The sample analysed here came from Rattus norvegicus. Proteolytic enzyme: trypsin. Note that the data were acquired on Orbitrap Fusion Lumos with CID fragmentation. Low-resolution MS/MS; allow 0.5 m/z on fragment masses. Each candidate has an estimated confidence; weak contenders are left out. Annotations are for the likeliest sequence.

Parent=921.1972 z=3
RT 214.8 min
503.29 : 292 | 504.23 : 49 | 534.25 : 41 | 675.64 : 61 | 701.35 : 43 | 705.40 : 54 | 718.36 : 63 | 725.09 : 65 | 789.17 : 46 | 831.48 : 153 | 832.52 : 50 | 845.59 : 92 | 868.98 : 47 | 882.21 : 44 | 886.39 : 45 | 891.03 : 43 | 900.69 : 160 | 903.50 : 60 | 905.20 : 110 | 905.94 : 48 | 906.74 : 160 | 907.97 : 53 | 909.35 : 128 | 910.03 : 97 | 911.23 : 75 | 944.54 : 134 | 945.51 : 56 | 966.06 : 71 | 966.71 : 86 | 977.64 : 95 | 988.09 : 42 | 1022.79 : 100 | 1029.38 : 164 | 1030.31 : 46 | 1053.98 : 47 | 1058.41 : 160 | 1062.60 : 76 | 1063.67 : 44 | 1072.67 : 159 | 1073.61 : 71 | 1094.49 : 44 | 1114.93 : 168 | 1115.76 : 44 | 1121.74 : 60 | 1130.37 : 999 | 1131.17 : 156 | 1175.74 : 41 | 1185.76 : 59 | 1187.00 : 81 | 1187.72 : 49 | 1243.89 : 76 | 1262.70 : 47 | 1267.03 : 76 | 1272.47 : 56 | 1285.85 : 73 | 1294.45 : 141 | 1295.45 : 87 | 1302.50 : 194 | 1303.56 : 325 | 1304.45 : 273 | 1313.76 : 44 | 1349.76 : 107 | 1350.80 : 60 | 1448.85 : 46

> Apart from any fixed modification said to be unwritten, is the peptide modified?
Yes, this peptide carries acetylation on the N-terminus and a TMT 6/10/11-plex tag on K16.

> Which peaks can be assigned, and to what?
y4 = 503.29; y6 +SD = 705.40; y7 +K[+229.1629] = 1062.60; y8 +I = 1175.74; y9 +S = 1262.70; y10 +S = 1349.76; y11 +V = 1448.85; y11 2+ = 725.09; y13 2+ +LQ = 845.59; y14 2+ +Q = 909.35; y15 2+ +I = 966.06; y16 2+ +L = 1022.79; y17 2+ +A = 1058.41; y18 2+ +L = 1114.93; b4 = 534.25; b6 +LA = 718.36; b7 +L = 831.48; b8 +I = 944.54; b10 +QL = 1185.76; b11 +Q = 1313.76; b16 2+ = 1029.38; b18 2+ +SD = 1130.37; b19 2+ +N = 1187.00; b20 2+ +I = 1243.89; b21 2+ +T = 1294.45; y14-H2O 2+ = 900.69; b6-NH3 = 701.35; b9 or b17 2+ = 1072.67; y4 isotope = 504.23; b7 isotope = 832.52; b8 isotope = 945.51; y10 isotope = 1350.80

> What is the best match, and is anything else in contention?
[+42.0106]-STFRLALIQLQVSSIK[+229.1629]SDNITR
P(correct): 99%